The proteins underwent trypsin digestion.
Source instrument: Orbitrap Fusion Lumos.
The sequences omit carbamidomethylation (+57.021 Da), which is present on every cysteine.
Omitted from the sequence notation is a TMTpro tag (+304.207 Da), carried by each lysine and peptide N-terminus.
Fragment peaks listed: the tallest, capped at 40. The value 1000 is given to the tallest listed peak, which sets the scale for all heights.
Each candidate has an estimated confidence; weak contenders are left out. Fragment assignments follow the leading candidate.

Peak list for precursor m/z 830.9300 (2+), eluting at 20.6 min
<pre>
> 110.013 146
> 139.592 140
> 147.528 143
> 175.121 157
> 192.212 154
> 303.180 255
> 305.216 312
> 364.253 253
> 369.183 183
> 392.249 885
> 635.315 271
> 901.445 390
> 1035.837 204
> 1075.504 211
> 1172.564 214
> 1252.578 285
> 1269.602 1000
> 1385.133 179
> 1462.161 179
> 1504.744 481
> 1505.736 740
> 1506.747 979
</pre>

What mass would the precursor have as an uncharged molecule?
Applying (m/z − 1.00728) × 2 yields 1659.845 Da.

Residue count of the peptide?
13 residues long.

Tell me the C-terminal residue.
Arginine [R].

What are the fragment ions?
- 175.121: y1
- 303.180: y2
- 901.445: y8
- 1075.504: y10
- 1172.564: y11
- 635.315: y12(2+)
- 392.249: b1
- 364.253: a1
- 369.183: int PPSS
- 305.216: whole tag

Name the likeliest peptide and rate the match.
SPPSSPSSPTEQR
Confidence: very high

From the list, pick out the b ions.
b1.